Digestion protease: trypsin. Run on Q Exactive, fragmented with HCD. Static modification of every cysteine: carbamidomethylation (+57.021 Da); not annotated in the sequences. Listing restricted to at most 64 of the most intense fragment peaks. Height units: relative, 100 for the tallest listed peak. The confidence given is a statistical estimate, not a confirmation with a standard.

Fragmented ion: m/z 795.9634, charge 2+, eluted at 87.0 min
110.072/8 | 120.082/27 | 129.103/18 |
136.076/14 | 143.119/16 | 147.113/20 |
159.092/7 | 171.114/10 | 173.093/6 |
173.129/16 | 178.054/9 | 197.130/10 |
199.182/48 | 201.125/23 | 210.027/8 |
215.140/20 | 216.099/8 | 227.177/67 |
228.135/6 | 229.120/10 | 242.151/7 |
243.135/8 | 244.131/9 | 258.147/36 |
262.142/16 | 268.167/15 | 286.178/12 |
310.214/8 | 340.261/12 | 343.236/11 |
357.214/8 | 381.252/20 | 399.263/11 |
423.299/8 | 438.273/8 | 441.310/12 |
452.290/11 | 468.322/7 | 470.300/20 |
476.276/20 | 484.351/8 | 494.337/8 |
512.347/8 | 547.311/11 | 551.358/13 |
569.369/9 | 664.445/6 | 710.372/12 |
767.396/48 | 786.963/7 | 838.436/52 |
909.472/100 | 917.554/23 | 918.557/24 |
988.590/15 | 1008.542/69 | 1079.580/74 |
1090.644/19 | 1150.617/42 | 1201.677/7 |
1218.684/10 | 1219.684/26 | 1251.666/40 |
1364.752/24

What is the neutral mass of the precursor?
Neutral mass = 2 × (m/z − 1.00728) = 1589.912 Da.

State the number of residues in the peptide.
Its length is 16 residues.

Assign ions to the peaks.
- y1 +K, 147.113
- y2 +D, 262.142
- y4 +TI, 476.276
- y5 +A, 547.311
- y6 +Y, 710.372
- y7 +G, 767.396
- y8 +A, 838.436
- y9 +A, 909.472
- y10 +V, 1008.542
- y11 +A, 1079.580
- y12 +A, 1150.617
- y13 +T, 1251.666
- y14 +L, 1364.752
- b2 +LL, 227.177
- b3 +L, 340.261
- b4 +T, 441.310
- b5 +A, 512.347
- y1-18, 129.103
- y2-18, 244.131
- y3-18, 357.214
- b4-18, 423.299
- b5-18, 494.337
- b7-18, 664.445
- a2, 199.182
- a5, 484.351
- precursor-18^2, 786.963
- int. AV-28, 143.119
- int. AV, 171.114
- int. TA, 173.093
- int. LT-18, 197.130
- int. ID-28, 201.125
- int. LT, 215.140
- int. ID, 229.120
- int. AAV, 242.151
- int. LTA-18, 268.167
- int. LTA, 286.178
- int. LLTA, 399.263
- immonium Y, 136.076

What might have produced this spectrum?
{"LLLTAAVAAGYATIDK": "99%"}